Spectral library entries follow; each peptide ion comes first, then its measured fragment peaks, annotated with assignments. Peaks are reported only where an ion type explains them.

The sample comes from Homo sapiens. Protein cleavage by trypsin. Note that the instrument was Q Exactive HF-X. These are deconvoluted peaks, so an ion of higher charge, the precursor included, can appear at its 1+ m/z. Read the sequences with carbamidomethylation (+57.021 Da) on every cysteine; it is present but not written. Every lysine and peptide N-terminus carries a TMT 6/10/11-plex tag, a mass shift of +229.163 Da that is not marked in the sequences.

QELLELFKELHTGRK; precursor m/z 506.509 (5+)
102.055 15 immonium E
110.071 10 immonium H
120.081 18 immonium F
230.171 66 whole tag
358.230 30 b1
376.277 12 y1
459.278 14 a2
487.273 100 b2
572.364 11 a3
600.358 62 b3
713.442 13 b4
827.508 11 y5
842.485 11 b5
940.592 18 y6
1069.635 10 y7
1426.893 17 y8
1573.962 54 y9
1687.047 63 y10
1816.089 83 y11
1929.174 39 y12
Posterior probability: 99%

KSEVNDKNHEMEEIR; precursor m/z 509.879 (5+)
102.055 10 immonium E
110.072 78 immonium H
158.093 8 y1-NH3
175.119 28 y1
230.171 48 whole tag
271.177 7 y2-NH3
288.204 34 y2
390.134 6 internal EME
417.247 9 y3
546.290 17 y4
677.331 37 y5
788.365 6 y6-H2O
803.505 30 b3
806.374 18 y6
902.573 11 b4
1016.617 12 b5
1131.644 36 b6
1460.908 6 a7
1488.903 30 b7
1574.952 41 a8
1602.946 100 b8
1712.011 29 a9
1722.980 23 b9-NH3
1740.005 15 b9
1869.047 11 b10
Posterior probability: 99%

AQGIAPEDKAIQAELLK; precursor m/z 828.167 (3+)
230.171 72 whole tag
273.213 10 a1
301.208 19 b1
376.277 28 y1
429.267 11 b2
486.288 15 b3
489.361 12 y2
571.378 11 a4
599.373 20 b4
602.445 10 y3
670.410 22 b5
731.488 6 y4
802.525 10 y5
930.585 9 y6
1011.531 14 b8
1043.669 5 y7
1368.792 12 b9
1411.835 7 a10
1439.829 16 b10
1471.965 23 y9
1524.920 5 a11
1552.915 9 b11
1680.974 10 b12
1752.011 6 b13
1813.088 17 y12
1881.054 14 b14
1884.128 9 y13
1994.139 7 b15
2054.234 5 y15
2482.493 100 prec
Posterior probability: 99%